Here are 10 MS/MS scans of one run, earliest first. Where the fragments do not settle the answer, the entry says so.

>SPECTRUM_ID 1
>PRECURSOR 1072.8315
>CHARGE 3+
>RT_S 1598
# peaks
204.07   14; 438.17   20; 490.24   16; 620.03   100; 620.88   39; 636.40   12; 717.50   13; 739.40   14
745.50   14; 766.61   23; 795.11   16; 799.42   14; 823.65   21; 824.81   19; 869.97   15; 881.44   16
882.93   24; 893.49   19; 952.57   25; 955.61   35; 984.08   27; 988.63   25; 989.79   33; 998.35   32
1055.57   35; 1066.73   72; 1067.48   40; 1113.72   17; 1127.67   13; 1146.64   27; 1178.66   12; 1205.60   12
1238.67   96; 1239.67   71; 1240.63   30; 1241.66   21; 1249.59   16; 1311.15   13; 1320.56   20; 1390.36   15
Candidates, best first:
#1 SHGRPPPQQYYNSDHMASQESLGFTPQR at M+1	tentative, 60%
Identified fragments: 1066.73 (precursor-H2O 3+), 984.08 (b17 2+), 882.93 (b15 2+), 438.17 (b4), 1320.56 (y12), 1249.59 (y11), 795.11 (y14 2+)

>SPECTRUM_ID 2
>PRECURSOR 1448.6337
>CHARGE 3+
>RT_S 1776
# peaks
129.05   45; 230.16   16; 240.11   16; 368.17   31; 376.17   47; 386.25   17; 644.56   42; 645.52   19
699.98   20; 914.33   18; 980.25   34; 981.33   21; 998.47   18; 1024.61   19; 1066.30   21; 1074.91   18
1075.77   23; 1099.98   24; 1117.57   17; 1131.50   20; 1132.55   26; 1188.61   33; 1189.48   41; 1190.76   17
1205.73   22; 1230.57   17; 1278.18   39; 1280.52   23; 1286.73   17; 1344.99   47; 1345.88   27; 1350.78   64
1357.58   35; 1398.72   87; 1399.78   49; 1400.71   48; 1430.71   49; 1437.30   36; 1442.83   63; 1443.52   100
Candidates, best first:
#1 QEKPVN[Deamidated]GEDKGDSGVDTQNSEGNADEEDPLGPNCYYDKTK	doubtful, 30%
#2 QEKPVNGEDKGDSGVDTQNSEGNADEEDPLGPNCYYDKTK at M+1	doubtful, 20%
Either deamidation, or the instrument picked a heavier isotope.
Identified fragments for the first candidate: 1398.72 (y12), 1399.78 (y12 isotope), 1344.99 (y24 2+), 376.17 (y3), 129.05 (y1-H2O), 1278.18 (b25-H2O 2+), 1188.61 (y10), 368.17 (b3-H2O), 1280.52 (b12-H2O), 1131.50 (y9), 699.98 (y12 2+), 998.47 (b9), 386.25 (b3), 240.11 (b2-H2O), 230.16 (a2 or y2-H2O)

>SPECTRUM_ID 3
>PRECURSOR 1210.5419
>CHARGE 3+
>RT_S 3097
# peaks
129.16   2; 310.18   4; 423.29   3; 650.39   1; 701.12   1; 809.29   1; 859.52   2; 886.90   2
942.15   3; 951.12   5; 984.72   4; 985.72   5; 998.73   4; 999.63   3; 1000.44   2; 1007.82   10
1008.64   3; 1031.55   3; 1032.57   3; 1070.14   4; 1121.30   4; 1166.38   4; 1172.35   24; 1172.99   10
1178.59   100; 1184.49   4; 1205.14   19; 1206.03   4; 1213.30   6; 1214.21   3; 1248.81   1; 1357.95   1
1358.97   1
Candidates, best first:
#1 RDSAYGSFSTCSSTPDHTLPKADASS[Phospho]TENILYK	doubtful, 25%
#2 RDSAYGSFSTCSSTPDHTLPKADAS[Phospho]STENILYK	doubtful, 20%
#3 RDSAYGSFSTCSSTPDHTLPKADASST[Phospho]ENILYK	doubtful, 10%
#4 RDSAYGSFSTCSST[Phospho]PDHTLPKADASSTENILYK	doubtful, 5%
Too few site-determining ions to place the modification firmly.
Identified fragments for the first candidate: 1007.82 (b19 2+), 1213.30 (b23 2+), 984.72 (y17 2+), 1184.49 (y21 2+), 1070.14 (b30 3+), 310.18 (y2), 423.29 (y3), 942.15 (b18-H2O 2+)

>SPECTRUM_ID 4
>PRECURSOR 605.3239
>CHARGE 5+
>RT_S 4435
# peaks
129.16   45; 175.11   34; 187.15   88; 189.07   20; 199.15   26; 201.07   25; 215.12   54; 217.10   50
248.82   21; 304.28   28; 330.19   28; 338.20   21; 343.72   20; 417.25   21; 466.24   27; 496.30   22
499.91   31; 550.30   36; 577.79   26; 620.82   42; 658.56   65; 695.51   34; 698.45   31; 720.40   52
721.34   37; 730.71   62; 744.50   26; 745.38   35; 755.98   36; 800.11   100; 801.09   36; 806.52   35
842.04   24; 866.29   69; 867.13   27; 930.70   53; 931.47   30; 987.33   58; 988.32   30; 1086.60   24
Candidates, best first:
#1 LHNNQLISELEGSVIKLEEQKSDLER at M+1	fairly confident, 90%
Molecular formula: C129H217N37O46; Theoretical neutral mass: 3020.5778 Da; Intensity explained: 35%; Residues whose order the peaks leave open: L1-L6, S8-E9, G12-V14, I15-D23
Identified fragments: 866.29 (y15 2+), 658.56 (y17 3+), 730.71 (y19 3+), 987.33 (y17 2+), 930.70 (y16 2+), 720.40 (b6), 620.82 (y16 3+), 175.11 (y1), 304.28 (y2), 577.79 (y15 3+), 744.50 (y12 2+), 417.25 (y3)

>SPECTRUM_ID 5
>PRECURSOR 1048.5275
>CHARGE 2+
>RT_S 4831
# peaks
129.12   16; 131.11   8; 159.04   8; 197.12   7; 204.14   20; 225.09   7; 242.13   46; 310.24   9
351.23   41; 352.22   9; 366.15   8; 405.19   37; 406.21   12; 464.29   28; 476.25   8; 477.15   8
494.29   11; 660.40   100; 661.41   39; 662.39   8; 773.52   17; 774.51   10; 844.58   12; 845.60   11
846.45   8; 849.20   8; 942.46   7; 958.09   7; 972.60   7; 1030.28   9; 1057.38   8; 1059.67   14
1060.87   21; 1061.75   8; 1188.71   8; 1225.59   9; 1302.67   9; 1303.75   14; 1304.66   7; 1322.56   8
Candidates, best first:
#1 IQYMAGEDQSQALPVIFGK at M+1	tentative, 45%
#2 IQYMAGEDQ[Deamidated]SQALPVIFGK	tentative, 40%
Identified fragments for the first candidate: 660.40 (y6), 242.13 (b2), 351.23 (y3), 661.41 (y6 isotope), 405.19 (b3), 464.29 (y4), 204.14 (y2), 773.52 (y7), 129.12 (y1-H2O), 1059.67 (y10), 844.58 (y8), 406.21 (b3 isotope), 774.51 (y7 isotope), 1302.67 (y12), 352.22 (y3 isotope), 1322.56 (b12), 972.60 (y9), 225.09 (b2-NH3)

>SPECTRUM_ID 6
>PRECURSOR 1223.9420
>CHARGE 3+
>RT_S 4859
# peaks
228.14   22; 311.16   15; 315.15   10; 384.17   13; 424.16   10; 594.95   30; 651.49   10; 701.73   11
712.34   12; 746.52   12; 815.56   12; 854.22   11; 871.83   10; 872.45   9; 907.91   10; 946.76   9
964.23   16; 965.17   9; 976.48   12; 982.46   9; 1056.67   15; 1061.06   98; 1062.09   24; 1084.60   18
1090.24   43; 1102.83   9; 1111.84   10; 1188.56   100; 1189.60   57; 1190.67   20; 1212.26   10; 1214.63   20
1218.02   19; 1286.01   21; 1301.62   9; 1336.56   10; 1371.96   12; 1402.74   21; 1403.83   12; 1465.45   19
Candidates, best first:
#1 INSSPNVNTTASGVEDLN[Deamidated]IIQVTIPDDDNERLSK	tentative, 40%
#2 INSSPNVNTTASGVEDLNIIQ[Deamidated]VTIPDDDNERLSK	doubtful, 20%
#3 INSSPNVN[Deamidated]TTASGVEDLNIIQVTIPDDDNERLSK	doubtful, 15%
#4 INSSPNVNTTASGVEDLNIIQVTIPDDDNERLSK at M+1	doubtful, 5%
Identified fragments for the first candidate: 1188.56 (y10), 1189.60 (y10 isotope), 1090.24 (y30 3+), 594.95 (y10 2+), 228.14 (b2), 1402.74 (y12), 1286.01 (y23 2+), 1218.02 (precursor-H2O 3+), 384.17 (b4-H2O), 746.52 (y6), 1403.83 (y12 isotope), 712.34 (b7), 976.48 (y8), 815.56 (y14 2+), 315.15 (b3), 651.49 (y11 2+), 907.91 (b18 2+), 1301.62 (y11), 872.45 (y15 2+)

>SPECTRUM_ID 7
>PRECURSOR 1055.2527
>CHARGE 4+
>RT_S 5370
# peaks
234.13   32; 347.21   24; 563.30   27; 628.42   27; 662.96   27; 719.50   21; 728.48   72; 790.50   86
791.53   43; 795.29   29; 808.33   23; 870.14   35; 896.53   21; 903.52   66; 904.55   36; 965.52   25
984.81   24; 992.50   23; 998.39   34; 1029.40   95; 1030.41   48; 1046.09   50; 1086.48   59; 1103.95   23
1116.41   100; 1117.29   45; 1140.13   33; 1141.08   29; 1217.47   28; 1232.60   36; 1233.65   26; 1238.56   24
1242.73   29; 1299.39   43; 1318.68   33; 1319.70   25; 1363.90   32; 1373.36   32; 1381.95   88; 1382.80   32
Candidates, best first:
#1 SHGDPETATSASSNLPDSNVMKEQIQMESELISENILSK at M+1	leaning, 75%
#2 SHGDPETATSASSNLPDSN[Deamidated]VMKEQIQMESELISENILSK	doubtful, 5%
Either deamidation, or the instrument picked a heavier isotope.
Identified fragments for the first candidate: 1381.95 (y24 2+), 790.50 (y7), 728.48 (b15 2+), 903.52 (y8), 1299.39 (b25 2+), 791.53 (y7 isotope), 904.55 (y8 isotope), 1232.60 (y11), 234.13 (y2), 795.29 (b8), 1242.73 (b24 2+), 662.96 (b14-H2O 2+), 1233.65 (y11 isotope), 965.52 (b10-H2O), 347.21 (y3), 984.81 (b20 2+), 719.50 (b15-H2O 2+), 896.53 (b9)

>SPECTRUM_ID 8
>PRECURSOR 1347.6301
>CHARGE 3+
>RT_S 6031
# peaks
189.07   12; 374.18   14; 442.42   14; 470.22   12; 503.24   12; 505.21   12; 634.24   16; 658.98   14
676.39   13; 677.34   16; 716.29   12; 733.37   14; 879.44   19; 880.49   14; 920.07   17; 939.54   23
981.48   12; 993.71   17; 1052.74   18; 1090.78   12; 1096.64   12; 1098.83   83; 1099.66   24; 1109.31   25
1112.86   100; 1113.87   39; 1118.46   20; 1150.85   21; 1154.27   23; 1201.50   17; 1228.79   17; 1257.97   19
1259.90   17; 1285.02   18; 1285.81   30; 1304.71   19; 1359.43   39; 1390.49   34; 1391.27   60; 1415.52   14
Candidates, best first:
#1 TSGQMEVYDAELFNMQPLFADDAIEREPPLENQNK at M+1	doubtful, 35%
Identified fragments: 1098.83 (y19 2+), 939.54 (y8), 879.44 (b8-NH3), 1285.02 (y22 2+ or y33 3+), 920.07 (y16 2+), 993.71 (y17 2+), 634.24 (b6), 677.34 (y11 2+), 1415.52 (y24 2+), 733.37 (b7), 374.18 (b4), 503.24 (y4), 716.29 (b7-NH3), 505.21 (b5), 470.22 (y8 2+), 189.07 (b2)

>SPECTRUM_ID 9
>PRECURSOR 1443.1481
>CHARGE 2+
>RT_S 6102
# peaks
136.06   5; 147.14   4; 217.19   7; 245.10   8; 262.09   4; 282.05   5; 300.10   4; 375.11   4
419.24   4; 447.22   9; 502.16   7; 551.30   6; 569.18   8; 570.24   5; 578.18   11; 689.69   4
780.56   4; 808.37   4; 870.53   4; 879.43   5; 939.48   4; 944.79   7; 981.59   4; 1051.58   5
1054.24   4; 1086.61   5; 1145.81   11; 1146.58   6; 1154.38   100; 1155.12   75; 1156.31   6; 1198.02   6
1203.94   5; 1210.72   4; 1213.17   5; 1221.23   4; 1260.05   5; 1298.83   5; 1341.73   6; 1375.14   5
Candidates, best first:
#1 SDPFMPPSASEPLSTTWN[Deamidated]ELNYMGGR	leaning, 65%
#2 SDPFMPPSASEPLSTTWNELNYMGGR at M+1	doubtful, 5%
#3 SDPFMPPSASEPLSTTWNELN[Deamidated]YMGGR	doubtful, 5%
Identified fragments for the first candidate: 1154.38 (y21 2+), 1145.81 (y21-H2O 2+), 578.18 (b5), 447.22 (b4), 1341.73 (y11), 282.05 (b3-H2O), 136.06 (immonium Y), 419.24 (a4), 300.10 (b3), 870.53 (y15 2+), 939.48 (y8)

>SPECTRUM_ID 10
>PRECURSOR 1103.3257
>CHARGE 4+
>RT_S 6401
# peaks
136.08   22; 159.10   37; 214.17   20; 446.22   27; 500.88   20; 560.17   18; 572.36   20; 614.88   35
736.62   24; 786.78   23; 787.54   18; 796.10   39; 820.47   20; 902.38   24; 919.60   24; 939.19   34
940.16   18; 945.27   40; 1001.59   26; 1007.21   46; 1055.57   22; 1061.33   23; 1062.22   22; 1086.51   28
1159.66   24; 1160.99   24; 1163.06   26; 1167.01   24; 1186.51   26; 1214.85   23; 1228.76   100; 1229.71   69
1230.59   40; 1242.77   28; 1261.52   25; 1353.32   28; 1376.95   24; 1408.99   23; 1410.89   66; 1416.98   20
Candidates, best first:
#1 QIIDQDKHALLDVTPNAVDRLN[Deamidated]YAQWYPIVVFLNPDSK	doubtful, 30%
#2 QIIDQDKHALLDVTPN[Deamidated]AVDRLNYAQWYPIVVFLNPDSK	doubtful, 20%
#3 QIIDQDKHALLDVTPNAVDRLNYAQ[Deamidated]WYPIVVFLNPDSK	doubtful, 15%
#4 QIIDQDKHALLDVTPNAVDR[Deamidated]LNYAQWYPIVVFLNPDSK	doubtful, 5%
Too few site-determining ions to place the modification firmly.
Identified fragments for the first candidate: 1228.76 (y11), 1229.71 (y11 isotope), 1410.89 (y24 2+), 1007.21 (b26 3+), 945.27 (b25 3+), 796.10 (b14 2+), 159.10 (immonium W), 614.88 (y11 2+), 1353.32 (b24 2+ or y23-H2O 2+), 446.22 (y4), 1163.06 (y19 2+), 919.60 (y8), 136.08 (immonium Y), 214.17 (a2), 820.47 (y7), 560.17 (y5)

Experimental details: Sample organism: Mus musculus. Sample conditions: strain: TX1072 female embryonic stem cell line or derived clone; material: embryonic stem cell nuclear extract; extract: anti-FLAG immunoprecipitation, on-bead digest. Digest: trypsin. How were the spectra acquired? On Orbitrap Fusion, using HCD. Low-resolution MS/MS; allow 0.5 m/z on fragment masses.